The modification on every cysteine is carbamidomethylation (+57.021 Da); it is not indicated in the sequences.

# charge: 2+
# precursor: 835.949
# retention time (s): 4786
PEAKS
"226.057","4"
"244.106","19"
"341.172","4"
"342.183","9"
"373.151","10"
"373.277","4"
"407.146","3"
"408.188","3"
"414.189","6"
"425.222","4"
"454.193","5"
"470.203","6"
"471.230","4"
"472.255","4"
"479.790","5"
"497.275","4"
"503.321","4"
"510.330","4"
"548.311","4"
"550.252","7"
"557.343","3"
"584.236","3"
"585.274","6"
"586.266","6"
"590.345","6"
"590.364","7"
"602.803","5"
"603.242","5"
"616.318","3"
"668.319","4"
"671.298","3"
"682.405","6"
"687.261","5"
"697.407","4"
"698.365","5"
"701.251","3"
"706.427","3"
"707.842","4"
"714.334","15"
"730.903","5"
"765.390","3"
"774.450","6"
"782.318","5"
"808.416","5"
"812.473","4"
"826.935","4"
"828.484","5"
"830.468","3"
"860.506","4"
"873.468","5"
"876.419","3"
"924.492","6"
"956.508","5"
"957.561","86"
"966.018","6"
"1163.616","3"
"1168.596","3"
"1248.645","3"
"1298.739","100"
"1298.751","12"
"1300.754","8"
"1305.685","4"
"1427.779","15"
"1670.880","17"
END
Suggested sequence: GWEPMLPTGISEIIK (confidence 0.90)
Mods: none
Calculated mass: 1669.8749 Da
Matched intensity: 55%
Cleavages seen: 6 of 14
Protein match: Nicotinate-nucleotide adenylyltransferase (Fjoh_2441, A5FH54)
Species: Flavobacterium johnsoniae
Measured neutral mass: 1669.883 Da
Stretches of unproven order: G1-W2, M5-L6, T8-E12, I13-K15
Fragment ions:
- 1298.739: y12
- 957.561: y9
- 244.106: b2
- 1670.880: prec
- 1427.779: y13
- 714.334: b6
- 373.151: b3
- 342.183: internal-PML
- 470.203: b4
- 373.277: y3
- 826.935: prec-H2O++
- 860.506: y8
- 471.230: internal-EPML

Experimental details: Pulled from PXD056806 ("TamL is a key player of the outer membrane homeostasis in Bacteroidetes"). The sample derives from Flavobacterium johnsoniae. Sample conditions: medium: CYE medium. Peptides were produced with trypsin as the protease. Instrument | timsTOF Pro.